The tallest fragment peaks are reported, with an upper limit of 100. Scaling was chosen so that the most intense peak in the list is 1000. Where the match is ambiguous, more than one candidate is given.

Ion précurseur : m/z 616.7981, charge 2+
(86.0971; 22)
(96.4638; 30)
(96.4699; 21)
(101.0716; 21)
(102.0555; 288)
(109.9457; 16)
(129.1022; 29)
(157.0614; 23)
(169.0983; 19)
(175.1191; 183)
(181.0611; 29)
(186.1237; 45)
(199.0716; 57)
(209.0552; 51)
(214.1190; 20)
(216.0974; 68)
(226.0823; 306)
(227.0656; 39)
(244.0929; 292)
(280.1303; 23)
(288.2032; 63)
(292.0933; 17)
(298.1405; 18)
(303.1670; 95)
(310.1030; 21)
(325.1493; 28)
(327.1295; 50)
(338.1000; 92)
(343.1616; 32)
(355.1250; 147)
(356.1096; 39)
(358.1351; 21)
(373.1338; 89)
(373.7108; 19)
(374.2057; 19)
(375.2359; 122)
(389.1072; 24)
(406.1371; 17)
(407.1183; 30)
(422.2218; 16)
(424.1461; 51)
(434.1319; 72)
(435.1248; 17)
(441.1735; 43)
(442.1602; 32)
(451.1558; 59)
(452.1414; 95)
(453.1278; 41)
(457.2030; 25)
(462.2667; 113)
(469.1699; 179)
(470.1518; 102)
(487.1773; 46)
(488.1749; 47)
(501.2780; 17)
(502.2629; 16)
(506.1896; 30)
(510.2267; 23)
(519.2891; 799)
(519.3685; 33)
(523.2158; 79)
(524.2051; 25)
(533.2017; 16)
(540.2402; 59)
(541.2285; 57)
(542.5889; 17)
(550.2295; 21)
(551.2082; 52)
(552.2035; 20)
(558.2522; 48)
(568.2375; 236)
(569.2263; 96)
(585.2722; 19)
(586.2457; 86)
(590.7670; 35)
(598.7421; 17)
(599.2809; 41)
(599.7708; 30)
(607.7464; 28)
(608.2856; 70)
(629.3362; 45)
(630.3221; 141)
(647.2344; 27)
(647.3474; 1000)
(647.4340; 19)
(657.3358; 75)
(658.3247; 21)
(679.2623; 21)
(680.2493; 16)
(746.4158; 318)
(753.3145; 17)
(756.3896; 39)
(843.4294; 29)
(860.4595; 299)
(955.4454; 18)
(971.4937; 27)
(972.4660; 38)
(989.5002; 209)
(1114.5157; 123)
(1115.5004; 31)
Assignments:
mz,ion
175.1191,y1 +R
288.2032,y2 +I
375.2359,y3 +S
462.2667,y4 +S
519.2891,y5 +G
647.3474,y6 +Q
746.4158,y7 +V
373.7108,y7++
860.4595,y8 +N
989.5002,y9 +E
244.0929,b2 +EN
373.1338,b3 +E
487.1773,b4 +N
586.2457,b5 +V
501.2780,y5-H2O
502.2629,y5-NH3
629.3362,y6-H2O
630.3221,y6-NH3
843.4294,y8-NH3
422.2218,y8-NH3++
971.4937,y9-H2O
972.4660,y9-NH3
226.0823,b2-H2O
227.0656,b2-NH3
355.1250,b3-H2O
356.1096,b3-NH3
469.1699,b4-H2O
470.1518,b4-NH3
568.2375,b5-H2O
569.2263,b5-NH3
753.3145,b7-H2O
102.0555,a1
216.0974,a2
558.2522,a5
608.2856,prec-NH3++
186.1237,internal NV-CO
214.1190,internal NV
325.1493,internal ENV-H2O
343.1616,internal ENV
358.1351,internal NEN
457.2030,internal NENV
86.0971,L/I immonium
101.0716,Q immonium
Suggested sequence: ENENVQGSSIR
Match probability: 99%
Mods: none | Formula: C48H81N17O21 | Precursor error: +1.9 ppm | Intensity explained: 73% | Cleavages seen: 9 of 10 | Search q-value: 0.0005 | Observed mass: 1231.582 Da

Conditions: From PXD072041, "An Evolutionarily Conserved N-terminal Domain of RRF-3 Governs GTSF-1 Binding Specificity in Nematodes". The study covers Caenorhabditis briggsae and Pristionchus pacificus. Experimental condition: material: whole animals (gravid adults); genotype: wild type; treatment: IgG control (rabbit IgG); time: adult; extract: immunoprecipitation. The sample was digested using trypsin. The spectra come from Q Exactive Plus, and fragmentation was by HCD.